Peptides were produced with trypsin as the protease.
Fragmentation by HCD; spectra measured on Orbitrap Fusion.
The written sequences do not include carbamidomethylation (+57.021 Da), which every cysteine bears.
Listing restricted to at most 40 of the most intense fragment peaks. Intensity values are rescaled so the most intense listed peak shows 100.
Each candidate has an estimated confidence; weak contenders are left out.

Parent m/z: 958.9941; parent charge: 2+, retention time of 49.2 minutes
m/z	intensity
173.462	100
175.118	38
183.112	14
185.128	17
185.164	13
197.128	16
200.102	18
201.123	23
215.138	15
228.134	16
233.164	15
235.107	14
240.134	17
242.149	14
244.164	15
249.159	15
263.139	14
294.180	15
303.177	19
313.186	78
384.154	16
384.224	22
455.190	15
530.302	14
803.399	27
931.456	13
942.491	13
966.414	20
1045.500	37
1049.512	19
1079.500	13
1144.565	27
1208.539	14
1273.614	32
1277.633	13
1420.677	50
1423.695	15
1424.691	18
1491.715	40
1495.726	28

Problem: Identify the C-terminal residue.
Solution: R, arginine.

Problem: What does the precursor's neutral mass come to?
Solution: The neutral mass is 1915.974 Da, from (m/z − 1.00728) × 2.

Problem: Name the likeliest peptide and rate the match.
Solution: IAQIAFEVNQGTDNIGAR [0.99]

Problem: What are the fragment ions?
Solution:
b3 313.19
y13 1420.68
y14 1491.72
y1 175.12
y10 1045.50
y12 1273.61
y8 803.40
y11 1144.57
int(AQIA) 384.22
y3 303.18
int(AQ) 200.10
b2 185.13
int(NI) 228.13
int(QI) 242.15
y5 530.30
y9 931.46